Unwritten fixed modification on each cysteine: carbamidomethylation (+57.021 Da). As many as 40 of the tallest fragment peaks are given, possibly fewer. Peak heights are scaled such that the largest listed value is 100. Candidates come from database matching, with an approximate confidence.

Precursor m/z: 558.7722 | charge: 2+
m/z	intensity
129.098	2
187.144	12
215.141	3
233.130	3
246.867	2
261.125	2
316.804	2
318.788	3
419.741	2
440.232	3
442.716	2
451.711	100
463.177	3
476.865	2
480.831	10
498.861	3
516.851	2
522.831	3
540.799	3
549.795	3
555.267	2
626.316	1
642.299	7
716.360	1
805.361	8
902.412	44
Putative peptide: TIPYSDHQR 99%
Matched intensity: 82%; Bond coverage: 5 of 8; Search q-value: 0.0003
Fragment ions:
a(2)	187.144
b(2)	215.141
internal PY-CO	233.130
internal PY	261.125
y(3)	440.232
y(7)++	451.711
y(4)	555.267
y(5)	642.299
y(6)	805.361
y(7)	902.412

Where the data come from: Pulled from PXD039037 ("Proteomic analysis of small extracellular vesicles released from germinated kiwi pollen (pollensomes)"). Species: Actinidia chinensis. Sample conditions: material: extracellular vesicles from pollen; treatment: germinated pollen; medium: germination medium (10% sucrose, boric acid, calcium nitrate). Enzymatic digestion was performed using trypsin. Tandem mass spectra were obtained on TripleTOF 6600.